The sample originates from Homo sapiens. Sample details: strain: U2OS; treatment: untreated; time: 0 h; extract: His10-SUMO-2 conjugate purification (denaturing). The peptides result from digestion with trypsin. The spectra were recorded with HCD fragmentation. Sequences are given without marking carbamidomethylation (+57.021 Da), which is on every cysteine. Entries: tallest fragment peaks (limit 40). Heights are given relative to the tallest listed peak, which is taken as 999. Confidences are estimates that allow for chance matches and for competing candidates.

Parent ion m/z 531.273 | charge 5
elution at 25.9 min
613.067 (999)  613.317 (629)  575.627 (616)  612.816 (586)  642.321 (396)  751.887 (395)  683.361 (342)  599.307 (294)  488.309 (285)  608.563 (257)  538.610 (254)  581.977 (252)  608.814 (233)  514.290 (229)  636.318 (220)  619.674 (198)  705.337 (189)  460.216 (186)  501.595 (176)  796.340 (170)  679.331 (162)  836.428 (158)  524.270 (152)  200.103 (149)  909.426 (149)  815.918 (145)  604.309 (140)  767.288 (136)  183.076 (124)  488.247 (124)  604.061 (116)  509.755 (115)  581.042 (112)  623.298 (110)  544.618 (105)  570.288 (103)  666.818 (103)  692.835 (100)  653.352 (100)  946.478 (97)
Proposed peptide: GFCRSSTLLQHHRVHSGERPYK - 0.90
PTMs: only the fixed ones
Monoisotopic mass: 2651.3252 Da
Share of listed intensity explained: 22%
Organism: Homo sapiens
Measured neutral mass: 2651.329 Da
Peak identities:
  501.595 y12+++
  581.977 y14+++
  619.674 y15+++
  653.352 y16+++
  683.361 y11++
  751.887 y12++
  796.340 b7+
  815.918 y13++
  836.428 y7+
  909.426 b8+